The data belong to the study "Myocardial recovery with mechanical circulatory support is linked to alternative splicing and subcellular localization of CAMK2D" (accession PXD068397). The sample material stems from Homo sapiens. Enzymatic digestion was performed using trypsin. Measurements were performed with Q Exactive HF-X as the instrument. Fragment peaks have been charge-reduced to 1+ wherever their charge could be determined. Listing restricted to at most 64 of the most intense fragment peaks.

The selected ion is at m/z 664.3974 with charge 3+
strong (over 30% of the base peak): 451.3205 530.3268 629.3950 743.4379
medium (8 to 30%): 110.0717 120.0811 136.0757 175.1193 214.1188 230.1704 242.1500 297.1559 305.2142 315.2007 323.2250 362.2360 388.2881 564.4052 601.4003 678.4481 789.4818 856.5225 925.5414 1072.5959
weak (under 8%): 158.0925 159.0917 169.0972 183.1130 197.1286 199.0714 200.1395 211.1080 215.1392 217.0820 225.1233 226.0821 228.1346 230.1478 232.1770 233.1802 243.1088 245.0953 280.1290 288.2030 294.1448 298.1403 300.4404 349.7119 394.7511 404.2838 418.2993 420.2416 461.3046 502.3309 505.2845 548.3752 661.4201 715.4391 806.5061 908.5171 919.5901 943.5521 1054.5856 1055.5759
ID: (tmtpro)-GPAVNLSEIQNIK(tmtpro)
Conf.: confident
Modified residues: a TMTpro tag on the N-terminus and a TMTpro tag on K13; Backbone bonds with an ion: 11 of 12; Precursor neutral mass: 1990.170 Da; Cleavage: one end was not made by the enzyme; Order not shown by the fragments: P2-A3
Annotation: 169.0972 = internal PA | 199.0714 = internal SE-H2O | 200.1395 = internal NL-CO | 214.1188 = internal VN | 217.0820 = internal SE | 228.1346 = internal NL | 242.1500 = internal IQ | 243.1088 = internal QN | 305.2142 = tag ion | 362.2360 = b_1 | 451.3205 = y_1 | 502.3309 = a_3 | 530.3268 = b_3 | 564.4052 = y_2 | 601.4003 = a_4 | 629.3950 = b_4 | 661.4201 = y_3-NH3 | 678.4481 = y_3 | 715.4391 = a_5 | 743.4379 = b_5 | 789.4818 = y_4-NH3 | 806.5061 = y_4 | 856.5225 = b_6 | 919.5901 = y_5 | 925.5414 = b_7-H2O | 943.5521 = b_7 | 1054.5856 = b_8-H2O | 1055.5759 = b_8-NH3 | 1072.5959 = b_8